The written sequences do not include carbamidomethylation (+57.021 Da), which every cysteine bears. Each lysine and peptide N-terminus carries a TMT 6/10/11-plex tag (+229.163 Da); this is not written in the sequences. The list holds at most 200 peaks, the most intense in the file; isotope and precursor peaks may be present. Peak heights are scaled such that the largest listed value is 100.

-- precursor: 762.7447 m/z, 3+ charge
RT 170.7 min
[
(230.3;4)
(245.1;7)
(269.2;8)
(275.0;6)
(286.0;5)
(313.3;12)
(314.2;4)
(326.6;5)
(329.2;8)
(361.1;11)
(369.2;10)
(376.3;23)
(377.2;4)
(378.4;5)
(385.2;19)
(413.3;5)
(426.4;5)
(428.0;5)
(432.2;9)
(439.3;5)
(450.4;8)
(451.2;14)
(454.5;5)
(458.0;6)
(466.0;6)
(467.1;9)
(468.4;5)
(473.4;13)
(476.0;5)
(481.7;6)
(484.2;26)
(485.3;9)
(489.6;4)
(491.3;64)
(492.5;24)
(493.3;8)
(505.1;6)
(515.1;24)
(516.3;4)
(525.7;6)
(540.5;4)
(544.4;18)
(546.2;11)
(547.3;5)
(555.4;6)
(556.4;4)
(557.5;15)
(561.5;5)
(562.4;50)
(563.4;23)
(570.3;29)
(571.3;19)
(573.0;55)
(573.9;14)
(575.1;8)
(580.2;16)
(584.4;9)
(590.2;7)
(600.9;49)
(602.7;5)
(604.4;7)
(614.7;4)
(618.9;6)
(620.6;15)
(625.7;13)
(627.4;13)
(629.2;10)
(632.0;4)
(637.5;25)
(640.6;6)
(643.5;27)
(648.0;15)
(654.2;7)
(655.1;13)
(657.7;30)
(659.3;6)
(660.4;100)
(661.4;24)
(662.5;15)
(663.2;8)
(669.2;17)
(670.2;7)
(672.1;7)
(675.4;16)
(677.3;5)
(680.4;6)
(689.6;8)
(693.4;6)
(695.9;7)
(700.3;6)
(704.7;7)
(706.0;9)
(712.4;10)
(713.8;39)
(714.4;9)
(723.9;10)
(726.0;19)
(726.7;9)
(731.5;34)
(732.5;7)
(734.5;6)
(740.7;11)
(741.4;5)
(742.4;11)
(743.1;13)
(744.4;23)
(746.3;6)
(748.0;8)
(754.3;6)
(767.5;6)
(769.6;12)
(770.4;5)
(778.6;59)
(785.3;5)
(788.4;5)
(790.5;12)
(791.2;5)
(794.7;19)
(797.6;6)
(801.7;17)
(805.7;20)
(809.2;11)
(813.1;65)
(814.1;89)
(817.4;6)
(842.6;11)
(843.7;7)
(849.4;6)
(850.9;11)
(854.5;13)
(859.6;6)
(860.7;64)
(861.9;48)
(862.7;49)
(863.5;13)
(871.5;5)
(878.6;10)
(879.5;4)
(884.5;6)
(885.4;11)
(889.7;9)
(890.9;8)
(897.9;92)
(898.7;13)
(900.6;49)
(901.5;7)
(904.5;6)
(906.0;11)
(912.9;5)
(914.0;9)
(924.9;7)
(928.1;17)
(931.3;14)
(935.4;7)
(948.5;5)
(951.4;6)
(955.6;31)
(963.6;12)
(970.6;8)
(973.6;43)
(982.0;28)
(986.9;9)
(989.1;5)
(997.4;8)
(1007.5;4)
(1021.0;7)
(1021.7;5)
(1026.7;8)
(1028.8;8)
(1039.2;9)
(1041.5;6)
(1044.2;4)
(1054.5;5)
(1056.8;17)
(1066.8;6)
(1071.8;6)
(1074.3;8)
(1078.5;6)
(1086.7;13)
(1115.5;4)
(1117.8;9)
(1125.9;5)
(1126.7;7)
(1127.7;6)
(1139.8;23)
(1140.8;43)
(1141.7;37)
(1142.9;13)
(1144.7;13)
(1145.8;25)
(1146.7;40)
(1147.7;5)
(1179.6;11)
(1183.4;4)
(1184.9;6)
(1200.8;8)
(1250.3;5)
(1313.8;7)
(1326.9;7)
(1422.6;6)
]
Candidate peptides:
1. DILMVVGNEIIEAPMAWR (99%)
Modifications: only the fixed ones | Formula: C100[13C]4H169N24[15N]O28S2 | Precursor mass error: +0.3 ppm | Matched intensity: 27% | Protein: Glycine amidinotransferase, mitochondrial (Gatm, Q9D964) | Residues: 170-187 | Species: Mus musculus | Observed mass: 2285.212 Da
Fragment annotation:
361.1  y2
432.2  y3
600.9  b9^2+
657.7  b10^2+
660.4  y5
661.4  y5 M+1
713.8  b11^2+
731.5  y6
732.5  y6 M+1
778.6  b12^2+
801.7  b5
814.1  b13^2+
860.7  y7
862.7  b14^2+
900.6  b6
901.5  b6 M+1
928.1  b15^2+
963.6  b16^2+
973.6  y8
1056.8  b17^2+
1071.8  b8
1086.7  y9
1200.8  b9
1313.8  b10

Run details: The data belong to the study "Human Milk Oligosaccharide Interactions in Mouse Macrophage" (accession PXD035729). The sample is from Mus musculus. Sample conditions: strain: RAW 264.7; material: macrophage cells; extract: streptavidin enrichment of probe-crosslinked proteins. Peptides were produced with trypsin as the protease. Fragmentation was carried out by CID. Expect fragment mass errors of up to 0.5 m/z.